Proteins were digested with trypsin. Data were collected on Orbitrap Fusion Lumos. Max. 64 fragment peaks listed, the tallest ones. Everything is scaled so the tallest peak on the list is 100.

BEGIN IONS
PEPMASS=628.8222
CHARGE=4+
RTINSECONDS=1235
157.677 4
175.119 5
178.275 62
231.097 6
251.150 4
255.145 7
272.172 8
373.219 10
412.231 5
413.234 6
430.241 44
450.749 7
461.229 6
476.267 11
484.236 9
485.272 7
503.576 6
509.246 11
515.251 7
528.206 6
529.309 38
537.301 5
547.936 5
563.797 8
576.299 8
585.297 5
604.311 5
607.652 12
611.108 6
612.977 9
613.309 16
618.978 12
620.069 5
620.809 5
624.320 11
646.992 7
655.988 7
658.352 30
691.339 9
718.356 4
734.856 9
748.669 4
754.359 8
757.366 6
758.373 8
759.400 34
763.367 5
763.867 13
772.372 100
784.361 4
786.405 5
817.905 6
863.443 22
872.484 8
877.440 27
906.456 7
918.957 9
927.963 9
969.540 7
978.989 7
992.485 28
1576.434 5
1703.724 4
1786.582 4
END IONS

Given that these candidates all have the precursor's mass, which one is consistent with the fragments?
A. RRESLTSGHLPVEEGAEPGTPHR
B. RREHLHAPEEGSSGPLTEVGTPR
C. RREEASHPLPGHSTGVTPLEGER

The answer is B. Counting the matched b and y ions gives 4 for A, 20 for B and 3 for C.

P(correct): 0.99
Labelled peaks:
175.119	y_1
231.097	int. TE
251.150	int. HL
255.145	y_2-NH3
272.172	y_2
373.219	y_3
412.231	y_4-H2O
430.241	y_4
450.749	b_7^2+
476.267	y_9-H2O^2+
485.272	y_9^2+
515.251	b_14^3+
529.309	y_5
563.797	b_9^2+
585.297	b_16^3+
618.978	b_17^3+
620.809	y_13-NH3^2+
624.320	precursor-H2O^4+
658.352	y_6
691.339	b_12-H2O^2+
734.856	b_13-H2O^2+
758.373	y_15^2+
759.400	y_7
763.367	b_14-H2O^2+
772.372	b_14^2+
872.484	y_8
877.440	b_16^2+
918.957	b_17-H2O^2+
927.963	b_17^2+
969.540	y_9
992.485	b_18^2+